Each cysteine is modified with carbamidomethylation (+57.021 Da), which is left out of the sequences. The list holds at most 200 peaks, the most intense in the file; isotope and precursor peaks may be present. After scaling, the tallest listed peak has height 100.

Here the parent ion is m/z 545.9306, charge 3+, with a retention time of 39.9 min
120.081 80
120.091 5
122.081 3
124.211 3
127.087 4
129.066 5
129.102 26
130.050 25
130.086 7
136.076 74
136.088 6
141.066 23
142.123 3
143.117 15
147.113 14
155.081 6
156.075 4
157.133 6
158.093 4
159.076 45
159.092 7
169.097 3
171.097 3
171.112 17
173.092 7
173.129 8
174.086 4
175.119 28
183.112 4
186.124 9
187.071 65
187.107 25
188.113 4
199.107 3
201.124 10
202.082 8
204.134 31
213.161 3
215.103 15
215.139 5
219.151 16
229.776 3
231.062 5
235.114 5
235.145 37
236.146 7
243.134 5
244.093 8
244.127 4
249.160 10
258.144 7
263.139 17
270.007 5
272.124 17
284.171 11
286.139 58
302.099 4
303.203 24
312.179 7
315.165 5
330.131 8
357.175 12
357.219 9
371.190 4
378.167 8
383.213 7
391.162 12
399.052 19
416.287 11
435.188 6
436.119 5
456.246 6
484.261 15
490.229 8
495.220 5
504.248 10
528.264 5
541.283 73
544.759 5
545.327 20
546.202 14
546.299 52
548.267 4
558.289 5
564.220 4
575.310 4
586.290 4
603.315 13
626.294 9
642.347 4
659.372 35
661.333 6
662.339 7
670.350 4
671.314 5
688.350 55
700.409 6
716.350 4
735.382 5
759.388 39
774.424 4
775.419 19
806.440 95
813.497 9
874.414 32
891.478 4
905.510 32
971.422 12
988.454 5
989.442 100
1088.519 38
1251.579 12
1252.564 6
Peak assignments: y9 = 989.442 | imm. F = 120.081 | imm. Y = 136.076 | y5 = 541.283 | int DA = 187.071 | b3 = 286.139 | y6 = 688.350 | int GT = 159.076 | y7 = 759.388 | y10 = 1088.519 | int VY-CO = 235.145 | y8 = 874.414 | y1 = 175.119 | int DV-CO = 187.107 | int GT-H2O = 141.066 | int GDV = 272.124 | b2 = 171.112 | int VY = 263.139 | y4 = 484.261 | a2 = 143.117 | int DV = 215.103 | y9-H2O = 971.422 | y11 = 1251.579 | int DAFG = 391.162 | y11++ = 626.294 | int DVY = 378.167 | int VN(deam)D = 330.131 | int TA = 173.092 | y3 = 383.213 | int VY-CO iso1 = 236.146 | a3 = 258.144 | y2 = 312.179 | int GDVY = 435.188 | int TA-H2O = 155.081 | int N(deam)D = 231.062 | y9++ = 495.220 | y1-NH3 = 158.093 | b5 = 548.267 | int N(deam)DA = 302.099 | y7-H2O++ = 371.190
Proposed sequence: LGDVYVN(deam)DAFGTAHR
Estimated confidence: confident, 99%
Mods: deamidation on N7; Error: +0.7 ppm; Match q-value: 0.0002; Residues the ladder does not order: L1-G2

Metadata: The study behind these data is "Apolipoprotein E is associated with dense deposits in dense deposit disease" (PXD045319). The analysed material came from Homo sapiens. The sample was digested using trypsin.